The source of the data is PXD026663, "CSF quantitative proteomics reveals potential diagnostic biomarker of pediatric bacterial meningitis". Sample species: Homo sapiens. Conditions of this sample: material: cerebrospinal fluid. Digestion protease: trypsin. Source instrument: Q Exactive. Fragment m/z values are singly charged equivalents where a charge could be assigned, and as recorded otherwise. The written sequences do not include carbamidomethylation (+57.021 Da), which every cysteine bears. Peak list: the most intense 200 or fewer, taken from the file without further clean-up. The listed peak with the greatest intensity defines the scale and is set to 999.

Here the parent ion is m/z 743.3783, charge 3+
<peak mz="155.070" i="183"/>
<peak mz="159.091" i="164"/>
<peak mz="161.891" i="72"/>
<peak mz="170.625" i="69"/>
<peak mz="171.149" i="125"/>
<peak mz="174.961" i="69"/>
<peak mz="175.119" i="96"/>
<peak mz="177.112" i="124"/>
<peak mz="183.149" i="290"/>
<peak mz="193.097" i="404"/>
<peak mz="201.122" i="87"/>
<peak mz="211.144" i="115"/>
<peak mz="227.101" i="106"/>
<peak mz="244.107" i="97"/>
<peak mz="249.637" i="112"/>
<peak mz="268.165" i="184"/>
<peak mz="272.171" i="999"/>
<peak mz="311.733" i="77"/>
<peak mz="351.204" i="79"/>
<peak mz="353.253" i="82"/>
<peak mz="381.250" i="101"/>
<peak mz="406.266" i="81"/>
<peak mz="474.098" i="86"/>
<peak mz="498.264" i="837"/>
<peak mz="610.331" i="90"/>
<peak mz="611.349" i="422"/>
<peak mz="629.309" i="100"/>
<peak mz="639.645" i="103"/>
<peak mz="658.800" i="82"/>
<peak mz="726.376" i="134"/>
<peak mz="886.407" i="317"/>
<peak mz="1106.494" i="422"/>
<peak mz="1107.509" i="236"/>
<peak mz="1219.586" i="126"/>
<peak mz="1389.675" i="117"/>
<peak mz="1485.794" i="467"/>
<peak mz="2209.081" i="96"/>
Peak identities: -
Sequence: none found